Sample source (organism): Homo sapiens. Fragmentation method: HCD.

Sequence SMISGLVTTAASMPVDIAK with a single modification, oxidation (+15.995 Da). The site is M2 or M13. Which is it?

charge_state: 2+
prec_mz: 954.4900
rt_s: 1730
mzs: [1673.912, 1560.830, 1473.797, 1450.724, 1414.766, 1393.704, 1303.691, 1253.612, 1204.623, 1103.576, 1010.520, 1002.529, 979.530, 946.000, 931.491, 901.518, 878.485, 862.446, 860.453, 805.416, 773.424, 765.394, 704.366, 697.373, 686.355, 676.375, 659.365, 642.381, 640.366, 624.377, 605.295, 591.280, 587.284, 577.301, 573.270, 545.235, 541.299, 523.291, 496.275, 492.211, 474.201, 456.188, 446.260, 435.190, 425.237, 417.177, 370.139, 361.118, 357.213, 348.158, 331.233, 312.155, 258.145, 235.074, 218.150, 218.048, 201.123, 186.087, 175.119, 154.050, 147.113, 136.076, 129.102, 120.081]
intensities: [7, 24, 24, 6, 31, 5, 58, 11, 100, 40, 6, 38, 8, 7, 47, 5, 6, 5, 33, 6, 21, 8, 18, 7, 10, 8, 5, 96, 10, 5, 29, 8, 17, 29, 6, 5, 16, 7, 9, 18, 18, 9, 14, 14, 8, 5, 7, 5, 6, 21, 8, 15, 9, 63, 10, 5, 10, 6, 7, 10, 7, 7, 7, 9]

Placement on M2 fits b2 at 235.074, y12 at 1204.623 and y13 at 1303.691; placement on M13 does not. The peptide is SM(ox)ISGLVTTAASMPVDIAK, with the modification on M2.

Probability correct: 99%
Labelled peaks: 1204.623 y12 | 642.381 y6 | 235.074 b2 | 1303.691 y13 | 931.491 y9 | 1103.576 y11 | 1002.529 y10 | 860.453 y8 | 605.295 b6 | 577.301 a6 | 1473.797 y15 | 1560.830 y16 | 348.158 b3 | 773.424 y7 | 474.201 b5-H2O | 492.211 b5 | 704.366 b7 | 587.284 b6-H2O | 541.299 b6-CH4SO | 312.155 internal-PVD | 446.260 y4 | 435.190 b4 | 201.123 y2-NH3 | 686.355 b7-H2O | 640.366 b7-CH4SO | 218.150 y2 | 496.275 internal-PVDIA | 258.145 internal-ISG | 331.233 y3 | 425.237 internal-PVDI | 147.113 y1 | 1673.912 y17 | 129.102 y1-H2O | 357.213 internal-SGLV | 805.416 b8 | 417.177 b4-H2O | 624.377 y6-H2O